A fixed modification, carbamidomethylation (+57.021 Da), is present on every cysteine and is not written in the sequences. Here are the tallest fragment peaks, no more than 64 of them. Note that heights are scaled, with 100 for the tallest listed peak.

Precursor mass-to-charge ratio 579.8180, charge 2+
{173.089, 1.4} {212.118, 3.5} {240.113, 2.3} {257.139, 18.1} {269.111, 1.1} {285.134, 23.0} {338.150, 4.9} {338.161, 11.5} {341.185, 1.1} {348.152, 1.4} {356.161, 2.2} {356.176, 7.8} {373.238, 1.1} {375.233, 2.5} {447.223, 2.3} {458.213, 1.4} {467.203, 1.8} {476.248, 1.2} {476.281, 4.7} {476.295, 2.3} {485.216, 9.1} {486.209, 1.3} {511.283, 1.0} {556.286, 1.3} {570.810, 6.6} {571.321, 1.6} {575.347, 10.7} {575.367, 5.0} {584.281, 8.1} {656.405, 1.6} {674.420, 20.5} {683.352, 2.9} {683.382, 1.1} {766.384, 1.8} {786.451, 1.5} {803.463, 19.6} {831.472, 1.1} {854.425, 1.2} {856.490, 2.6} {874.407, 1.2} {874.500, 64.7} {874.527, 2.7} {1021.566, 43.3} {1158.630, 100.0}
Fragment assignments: 375.233 is y(3), 476.281 is y(4), 575.347 is y(5), 674.420 is y(6), 803.463 is y(7), 874.500 is y(8), 1021.566 is y(9), 511.283 is y(9) 2+, 285.134 is b(2), 356.176 is b(3), 485.216 is b(4), 584.281 is b(5), 683.352 is b(6), 656.405 is y(6)-H2O, 856.490 is y(8)-H2O, 338.161 is b(3)-H2O, 467.203 is b(4)-H2O, 766.384 is b(7)-H2O, 257.139 is a(2), 556.286 is a(5), 570.810 is prec-H2O 2+, 1158.630 is prec, 447.223 is int(FAEV)
Suggested sequence: HFAEVVTSIR (near certain, 99%)
Precursor error: +1.8 ppm
Explained intensity: 90%
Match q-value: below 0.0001
Protein: Lipoyl synthase (lipA, B8GW82)
Organism: Caulobacter vibrioides
Precursor neutral mass: 1157.621 Da
Order not fixed by the main ion series: S8-R10

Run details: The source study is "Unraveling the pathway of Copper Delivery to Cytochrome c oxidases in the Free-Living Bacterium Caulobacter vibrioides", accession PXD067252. Species: Caulobacter vibrioides NA1000. Digestion was done with trypsin. Instrument | timsTOF Pro.